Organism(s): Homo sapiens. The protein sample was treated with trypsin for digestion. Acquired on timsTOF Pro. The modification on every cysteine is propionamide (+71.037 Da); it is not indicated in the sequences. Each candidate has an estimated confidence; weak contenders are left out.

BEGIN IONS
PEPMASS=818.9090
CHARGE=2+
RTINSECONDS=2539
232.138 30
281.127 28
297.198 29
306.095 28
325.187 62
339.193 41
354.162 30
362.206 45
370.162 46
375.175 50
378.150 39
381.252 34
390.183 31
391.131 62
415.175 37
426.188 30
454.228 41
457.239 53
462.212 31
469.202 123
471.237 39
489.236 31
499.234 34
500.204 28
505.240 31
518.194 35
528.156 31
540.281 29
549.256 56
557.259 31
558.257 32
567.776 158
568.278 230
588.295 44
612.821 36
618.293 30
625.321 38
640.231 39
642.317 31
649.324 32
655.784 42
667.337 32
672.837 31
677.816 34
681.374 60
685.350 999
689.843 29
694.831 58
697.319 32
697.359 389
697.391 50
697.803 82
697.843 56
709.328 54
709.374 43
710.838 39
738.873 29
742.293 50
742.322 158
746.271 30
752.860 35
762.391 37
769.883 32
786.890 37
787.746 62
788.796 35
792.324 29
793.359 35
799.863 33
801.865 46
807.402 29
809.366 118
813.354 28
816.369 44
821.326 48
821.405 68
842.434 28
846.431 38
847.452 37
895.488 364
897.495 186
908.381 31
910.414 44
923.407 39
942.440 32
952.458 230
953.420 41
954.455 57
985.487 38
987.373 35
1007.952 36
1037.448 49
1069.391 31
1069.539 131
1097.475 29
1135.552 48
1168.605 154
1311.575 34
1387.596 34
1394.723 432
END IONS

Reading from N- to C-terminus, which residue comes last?
It is lysine (K).

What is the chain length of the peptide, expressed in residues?
Residues: 15.

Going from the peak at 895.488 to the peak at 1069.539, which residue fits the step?
The residue matching the gap of 174.051 is cysteine (C) with propionamide, residue mass 174.046.

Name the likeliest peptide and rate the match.
  DGAPQVCPIPPEQSK (prob. 99%)

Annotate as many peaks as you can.
362.206 = y3 +QSK, 588.295 = y5 +PE, 685.350 = y6 +P, 895.488 = y8 +PI, 1069.539 = y9 +C, 1168.605 = y10 +V, 697.359 = y12++ +PQ, 469.202 = b5, 568.278 = b6 +V, 742.322 = b7 +C, 952.458 = b9 +PI, 667.337 = y6-H2O, 540.281 = a6, 325.187 = int PQV, 499.234 = int PQVC, 709.374 = int PQVCPI

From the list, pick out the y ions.
y3, y5, y6, y8, y9, y10 and y12.

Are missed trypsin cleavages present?
No site was missed.

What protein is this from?
Serine/threonine-protein kinase MRCK beta (CDC42BPB, Q9Y5S2), residues 1069 to 1083.

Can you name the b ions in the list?
b5, b6, b7 and b9.